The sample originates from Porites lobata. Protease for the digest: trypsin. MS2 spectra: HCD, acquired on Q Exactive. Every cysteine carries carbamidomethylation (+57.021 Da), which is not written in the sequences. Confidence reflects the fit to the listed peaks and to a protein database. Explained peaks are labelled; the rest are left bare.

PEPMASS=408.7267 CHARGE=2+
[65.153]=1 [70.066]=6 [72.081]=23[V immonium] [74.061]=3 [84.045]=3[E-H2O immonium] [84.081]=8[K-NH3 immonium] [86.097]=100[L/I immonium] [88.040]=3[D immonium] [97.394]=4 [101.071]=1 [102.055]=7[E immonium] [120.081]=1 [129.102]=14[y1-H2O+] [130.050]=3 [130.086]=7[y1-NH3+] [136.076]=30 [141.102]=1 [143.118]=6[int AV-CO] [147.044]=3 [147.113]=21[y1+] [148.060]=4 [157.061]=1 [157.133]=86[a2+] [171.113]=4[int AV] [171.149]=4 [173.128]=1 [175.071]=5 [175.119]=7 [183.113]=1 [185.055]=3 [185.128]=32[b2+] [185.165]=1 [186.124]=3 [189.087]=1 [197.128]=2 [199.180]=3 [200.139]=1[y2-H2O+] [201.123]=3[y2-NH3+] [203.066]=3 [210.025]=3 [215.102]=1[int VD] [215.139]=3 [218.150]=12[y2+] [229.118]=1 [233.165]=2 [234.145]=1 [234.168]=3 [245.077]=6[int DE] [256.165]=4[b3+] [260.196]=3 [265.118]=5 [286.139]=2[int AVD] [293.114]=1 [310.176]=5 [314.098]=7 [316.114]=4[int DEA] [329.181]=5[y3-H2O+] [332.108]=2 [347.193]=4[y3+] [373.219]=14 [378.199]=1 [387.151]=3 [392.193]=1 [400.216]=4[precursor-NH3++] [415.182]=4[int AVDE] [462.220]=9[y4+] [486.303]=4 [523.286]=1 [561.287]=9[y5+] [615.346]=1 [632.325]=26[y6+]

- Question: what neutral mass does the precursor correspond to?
  815.439 Da [(m/z − 1.00728) × 2].

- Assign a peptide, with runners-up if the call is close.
  ALAVDEAK (almost certain, 99%)